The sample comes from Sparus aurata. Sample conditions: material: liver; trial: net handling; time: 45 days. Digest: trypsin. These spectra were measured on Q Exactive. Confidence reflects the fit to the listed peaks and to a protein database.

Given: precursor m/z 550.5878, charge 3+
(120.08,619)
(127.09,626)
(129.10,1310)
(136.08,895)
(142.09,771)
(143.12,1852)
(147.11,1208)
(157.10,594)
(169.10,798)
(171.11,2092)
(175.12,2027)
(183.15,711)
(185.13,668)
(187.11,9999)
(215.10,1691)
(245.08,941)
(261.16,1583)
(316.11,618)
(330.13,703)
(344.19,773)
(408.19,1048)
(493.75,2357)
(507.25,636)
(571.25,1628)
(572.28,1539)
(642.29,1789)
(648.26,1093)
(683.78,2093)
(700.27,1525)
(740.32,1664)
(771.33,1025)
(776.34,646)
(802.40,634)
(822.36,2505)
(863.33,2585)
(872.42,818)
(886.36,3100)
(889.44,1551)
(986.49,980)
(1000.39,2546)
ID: VALAGTHHYYSC[Carbamidomethyl]DR
Estimated confidence: very strong, 99%
Calculated monoisotopic mass: 1648.7416 Da
Error: -0.0 ppm
Matched intensity: 30%
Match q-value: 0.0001
Protein match: Sterol-4-alpha-carboxylate 3-dehydrogenase, decarboxylating (NSDHL, A0A671VV79)
Position in protein: 301-314
Taxon: Sparus aurata
Precursor neutral mass: 1648.742 Da
Order not shown by the fragments: V1-A2, G5-H7, Y10-D13
Fragment annotation:
(120.08,619) (?)
(127.09,626) (?)
(129.10,1310) (?)
(136.08,895) (Y immonium)
(142.09,771) (?)
(143.12,1852) (a2)
(147.11,1208) (?)
(157.10,594) (?)
(169.10,798) (?)
(171.11,2092) (b2)
(175.12,2027) (y1)
(183.15,711) (?)
(185.13,668) (?)
(187.11,9999) (?)
(215.10,1691) (?)
(245.08,941) (?)
(261.16,1583) (?)
(316.11,618) (?)
(330.13,703) (?)
(344.19,773) (?)
(408.19,1048) (?)
(493.75,2357) (?)
(507.25,636) (?)
(571.25,1628) (?)
(572.28,1539) (?)
(642.29,1789) (?)
(648.26,1093) (y10++)
(683.78,2093) (y11++)
(700.27,1525) (y5)
(740.32,1664) (y12++)
(771.33,1025) (?)
(776.34,646) (?)
(802.40,634) (?)
(822.36,2505) (?)
(863.33,2585) (y6)
(872.42,818) (?)
(886.36,3100) (?)
(889.44,1551) (?)
(986.49,980) (?)
(1000.39,2546) (y7)